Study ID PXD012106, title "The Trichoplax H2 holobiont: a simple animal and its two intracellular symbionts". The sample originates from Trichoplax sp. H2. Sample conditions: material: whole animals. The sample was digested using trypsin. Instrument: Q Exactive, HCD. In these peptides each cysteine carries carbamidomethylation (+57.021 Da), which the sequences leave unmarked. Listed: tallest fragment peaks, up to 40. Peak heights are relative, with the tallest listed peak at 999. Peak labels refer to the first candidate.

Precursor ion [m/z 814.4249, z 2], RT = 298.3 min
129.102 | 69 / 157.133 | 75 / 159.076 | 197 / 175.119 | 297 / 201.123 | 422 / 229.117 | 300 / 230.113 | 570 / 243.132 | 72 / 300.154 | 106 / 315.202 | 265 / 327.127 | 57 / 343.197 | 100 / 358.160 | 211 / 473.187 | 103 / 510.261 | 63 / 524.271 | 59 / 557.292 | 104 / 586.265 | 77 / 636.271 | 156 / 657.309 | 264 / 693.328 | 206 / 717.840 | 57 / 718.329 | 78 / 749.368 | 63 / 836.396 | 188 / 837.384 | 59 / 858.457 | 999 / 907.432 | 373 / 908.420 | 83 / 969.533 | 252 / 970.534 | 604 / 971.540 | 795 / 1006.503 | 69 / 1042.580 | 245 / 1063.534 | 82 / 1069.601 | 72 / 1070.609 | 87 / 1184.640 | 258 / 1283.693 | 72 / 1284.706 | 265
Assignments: 858.457 -> y8+, 971.540 -> y9+ +I, 1042.580 -> y10+ +A, 229.117 -> b2+ +DL, 358.160 -> b3+ +E, 473.187 -> b4+ +D, 586.265 -> b5+ +L, 657.309 -> b6+ +A, 129.102 -> y1-H2O+, 201.123 -> a2+, 243.132 -> int LE, 300.154 -> int DLA
Candidates, best first:
1) DLEDLAIPLTDTSPK (confidence 0.90)
Modifications: none
Elemental formula: C71H118N16O27
Precursor error: +0.0 ppm
Observed mass: 1626.835 Da
Another precursor seems to contribute: TGAIVDVPVGEELLGR, 2+, precursor 812.95. Ions: 159.076 -> b2+, 175.119 -> y1+, 230.113 -> b3+, 343.197 -> b4+, 557.292 -> b6+, 969.533 -> y9+